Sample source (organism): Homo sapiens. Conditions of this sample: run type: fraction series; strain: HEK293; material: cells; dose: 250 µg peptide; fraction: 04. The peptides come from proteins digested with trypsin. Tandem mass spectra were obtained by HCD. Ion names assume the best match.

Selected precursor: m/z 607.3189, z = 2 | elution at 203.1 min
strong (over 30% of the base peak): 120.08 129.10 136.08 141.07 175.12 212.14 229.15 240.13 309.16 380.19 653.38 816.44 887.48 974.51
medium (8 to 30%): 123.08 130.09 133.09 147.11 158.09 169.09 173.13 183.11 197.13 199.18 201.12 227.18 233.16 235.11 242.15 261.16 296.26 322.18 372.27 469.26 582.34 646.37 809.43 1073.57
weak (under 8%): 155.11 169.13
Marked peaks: {"immonium F": 120.08, "immonium Y": 136.08, "b1": 141.07, "y1-NH3": 158.09, "y1": 175.12, "a2": 212.14, "internal-LF-CO": 233.16, "internal-AY": 235.11, "b2": 240.13, "internal-LF": 261.16, "b3-H2O": 309.16, "y2": 322.18, "b4-H2O": 380.19, "y3": 469.26, "y4": 582.34, "y5": 653.38, "y6": 816.44, "y7": 887.48, "y8": 974.51, "y9": 1073.57}
ID: [Carbamyl]-PVSAYALFFR 0.99
Formula: C59H84N14O14 | Mass error: -4.9 ppm | Bonds covered: 9 of 9 | Residues whose order the peaks leave open: none